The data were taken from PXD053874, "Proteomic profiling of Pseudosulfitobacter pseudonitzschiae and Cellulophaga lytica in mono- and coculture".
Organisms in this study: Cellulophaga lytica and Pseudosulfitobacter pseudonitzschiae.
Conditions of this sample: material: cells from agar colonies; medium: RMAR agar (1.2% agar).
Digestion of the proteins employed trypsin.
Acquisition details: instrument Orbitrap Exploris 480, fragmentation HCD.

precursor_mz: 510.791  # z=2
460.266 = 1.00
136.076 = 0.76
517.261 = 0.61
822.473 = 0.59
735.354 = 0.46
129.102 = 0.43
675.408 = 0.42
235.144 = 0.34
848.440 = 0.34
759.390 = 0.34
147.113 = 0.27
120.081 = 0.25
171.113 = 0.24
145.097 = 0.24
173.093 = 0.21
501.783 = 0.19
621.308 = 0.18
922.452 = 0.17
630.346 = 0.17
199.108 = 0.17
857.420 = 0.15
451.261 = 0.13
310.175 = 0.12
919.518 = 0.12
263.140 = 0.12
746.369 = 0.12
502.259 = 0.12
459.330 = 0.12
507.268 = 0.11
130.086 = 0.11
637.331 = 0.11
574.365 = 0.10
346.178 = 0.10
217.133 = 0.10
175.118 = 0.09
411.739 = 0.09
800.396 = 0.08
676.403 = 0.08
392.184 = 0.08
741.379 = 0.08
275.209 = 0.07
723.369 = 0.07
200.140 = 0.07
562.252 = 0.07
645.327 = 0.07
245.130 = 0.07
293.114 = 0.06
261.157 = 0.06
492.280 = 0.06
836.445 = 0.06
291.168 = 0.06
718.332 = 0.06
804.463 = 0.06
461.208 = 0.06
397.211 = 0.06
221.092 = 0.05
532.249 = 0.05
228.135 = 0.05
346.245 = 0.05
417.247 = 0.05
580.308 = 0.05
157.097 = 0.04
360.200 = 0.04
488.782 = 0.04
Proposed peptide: TPFTDIAKK [almost certain, 99%]
Mods: none | Molecular formula: C47H77N11O14 | Calculated mass: 1019.5651 Da | Matched intensity: 44% | Bond coverage: 8 of 8 | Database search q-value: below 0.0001 | Taxon: Cellulophaga lytica
Fragment annotation: 147.113 = y1+; 275.209 = y2+; 346.245 = y3+; 459.330 = y4+; 574.365 = y5+; 675.408 = y6+; 822.473 = y7+; 411.739 = y7++; 919.518 = y8+; 460.266 = y8++; 199.108 = b2+; 346.178 = b3+; 562.252 = b5+; 746.369 = b7+; 129.102 = y1-H2O+; 130.086 = y1-NH3+; 804.463 = y7-H2O+; 451.261 = y8-H2O++; 171.113 = a2+; 501.783 = precursor-H2O++; 645.327 = int. PFTDIA; 120.081 = immonium F